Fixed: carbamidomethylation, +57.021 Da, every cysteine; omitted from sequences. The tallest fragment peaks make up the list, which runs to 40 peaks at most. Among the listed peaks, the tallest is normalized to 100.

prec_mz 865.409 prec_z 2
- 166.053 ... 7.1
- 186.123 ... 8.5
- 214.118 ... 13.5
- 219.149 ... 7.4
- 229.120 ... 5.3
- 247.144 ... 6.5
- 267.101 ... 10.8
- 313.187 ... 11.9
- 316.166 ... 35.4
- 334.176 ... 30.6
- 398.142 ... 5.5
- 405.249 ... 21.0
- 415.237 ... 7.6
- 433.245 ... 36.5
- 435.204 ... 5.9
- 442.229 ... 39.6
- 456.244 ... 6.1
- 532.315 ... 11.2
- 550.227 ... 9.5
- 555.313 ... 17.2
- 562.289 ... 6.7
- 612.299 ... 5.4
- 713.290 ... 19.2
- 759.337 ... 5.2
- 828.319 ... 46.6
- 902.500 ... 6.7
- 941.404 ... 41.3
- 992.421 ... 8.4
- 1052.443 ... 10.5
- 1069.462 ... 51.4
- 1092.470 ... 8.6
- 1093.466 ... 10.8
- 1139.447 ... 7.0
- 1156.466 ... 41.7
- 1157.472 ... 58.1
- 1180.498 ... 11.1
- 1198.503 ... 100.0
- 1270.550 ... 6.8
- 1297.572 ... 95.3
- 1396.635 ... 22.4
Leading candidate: VSFVVEQLDYDEMR
Match confidence: very high
Mods: none; Elemental formula: C76H116N18O26S; Calculated monoisotopic mass: 1728.8029 Da; Share of listed intensity explained: 68%; From protein: Exodeoxyribonuclease 7 large subunit (xseA, A0A0D8FT59); Taxon: Ferrimicrobium acidiphilum; Precursor neutral mass: 1728.803 Da; Order taken from the database: V1-F3, E12-R14
Labelled peaks: 219.149 internal-FV-CO | 229.120 internal-VE | 247.144 internal-FV | 316.166 b3-H2O | 334.176 b3 | 405.249 a4 | 415.237 b4-H2O | 433.245 b4 | 435.204 y3 | 456.244 internal-VVEQ | 532.315 b5 | 550.227 y4 | 713.290 y5 | 828.319 y6 | 902.500 b8 | 941.404 y7 | 1052.443 y8-NH3 | 1069.462 y8 | 1180.498 y9-H2O | 1198.503 y9 | 1297.572 y10 | 1396.635 y11

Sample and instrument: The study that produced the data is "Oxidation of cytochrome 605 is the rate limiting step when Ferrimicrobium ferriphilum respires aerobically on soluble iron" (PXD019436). Sample organism: Ferrimicrobium acidiphilum DSM 19497. Sample conditions: strain: DSM 19497; material: cells. Cleavage enzyme: trypsin. The instrument was Orbitrap Fusion, and the fragmentation method was HCD.